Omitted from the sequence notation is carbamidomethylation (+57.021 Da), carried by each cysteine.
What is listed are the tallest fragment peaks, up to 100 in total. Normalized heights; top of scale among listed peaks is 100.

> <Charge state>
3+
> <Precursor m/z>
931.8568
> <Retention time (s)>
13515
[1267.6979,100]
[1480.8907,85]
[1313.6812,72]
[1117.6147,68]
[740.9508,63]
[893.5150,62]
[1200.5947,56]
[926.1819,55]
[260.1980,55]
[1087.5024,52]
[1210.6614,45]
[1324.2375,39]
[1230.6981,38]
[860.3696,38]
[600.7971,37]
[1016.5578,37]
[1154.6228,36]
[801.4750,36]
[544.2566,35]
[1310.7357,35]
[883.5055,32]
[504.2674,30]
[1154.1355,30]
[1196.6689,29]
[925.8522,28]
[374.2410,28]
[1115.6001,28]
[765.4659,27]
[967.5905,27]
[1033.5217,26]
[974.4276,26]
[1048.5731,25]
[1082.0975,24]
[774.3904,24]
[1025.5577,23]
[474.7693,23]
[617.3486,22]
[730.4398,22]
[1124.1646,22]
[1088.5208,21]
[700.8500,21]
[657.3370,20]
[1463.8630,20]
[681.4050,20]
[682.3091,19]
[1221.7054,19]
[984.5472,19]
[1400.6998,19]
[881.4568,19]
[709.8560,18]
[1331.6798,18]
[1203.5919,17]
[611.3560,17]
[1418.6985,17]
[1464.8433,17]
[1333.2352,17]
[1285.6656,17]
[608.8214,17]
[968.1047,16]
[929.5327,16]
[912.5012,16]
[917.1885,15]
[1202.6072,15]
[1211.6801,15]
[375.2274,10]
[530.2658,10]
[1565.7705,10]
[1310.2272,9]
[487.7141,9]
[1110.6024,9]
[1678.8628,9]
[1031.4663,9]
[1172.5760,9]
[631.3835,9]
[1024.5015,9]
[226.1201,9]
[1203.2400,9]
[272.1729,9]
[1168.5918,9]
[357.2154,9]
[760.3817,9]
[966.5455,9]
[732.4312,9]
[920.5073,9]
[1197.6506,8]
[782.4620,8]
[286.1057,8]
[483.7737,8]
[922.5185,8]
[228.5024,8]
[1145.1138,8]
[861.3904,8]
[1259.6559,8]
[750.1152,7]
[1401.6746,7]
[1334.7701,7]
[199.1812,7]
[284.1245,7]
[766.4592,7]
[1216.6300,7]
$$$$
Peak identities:
| m/z | ion |
|---|---|
| 226.1201 | int PQ |
| 260.1980 | y2 |
| 286.1057 | b3-H2O |
| 357.2154 | y3-NH3 |
| 374.2410 | y3 |
| 487.7141 | b9^2 |
| 544.2566 | b10^2 |
| 600.7971 | b11^2 |
| 631.3835 | y6 |
| 657.3370 | b12^2 |
| 732.4312 | y13-NH3^2 |
| 740.9508 | y13^2 |
| 860.3696 | b8 |
| 893.5150 | y24^3 |
| 925.8522 | p-H2O^3 |
| 926.1819 | p-NH3^3 |
| 967.5905 | y17^2 |
| 974.4276 | b9 |
| 1016.5578 | b18-H2O^2 |
| 1025.5577 | b18^2 |
| 1082.0975 | b19^2 |
| 1087.5024 | b10 |
| 1110.6024 | b20^2 |
| 1124.1646 | y20^2 |
| 1145.1138 | b21-H2O^2 |
| 1154.1355 | b21^2 |
| 1200.5947 | b11 |
| 1210.6614 | b22^2 |
| 1267.6979 | b23^2 |
| 1313.6812 | b12 |
| 1324.2375 | b24^2 |
| 1463.8630 | y13-NH3 |
| 1480.8907 | y13 |
Top hit: DSTSRPTDNILIPQLIREIGSINLK (confidence 99%)
Modified residues: none; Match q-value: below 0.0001; Measured neutral mass: 2792.549 Da; Order taken from the database: S2-R5, P6-D8, P13-E18

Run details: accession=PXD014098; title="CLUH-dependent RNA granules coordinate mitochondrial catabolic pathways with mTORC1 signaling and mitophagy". Species: Mus musculus. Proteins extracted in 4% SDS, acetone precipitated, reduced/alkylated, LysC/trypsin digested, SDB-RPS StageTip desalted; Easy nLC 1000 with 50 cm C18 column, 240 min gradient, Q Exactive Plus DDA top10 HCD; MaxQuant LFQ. Peptides were generated by digestion with trypsin. Fragmentation was carried out by HCD.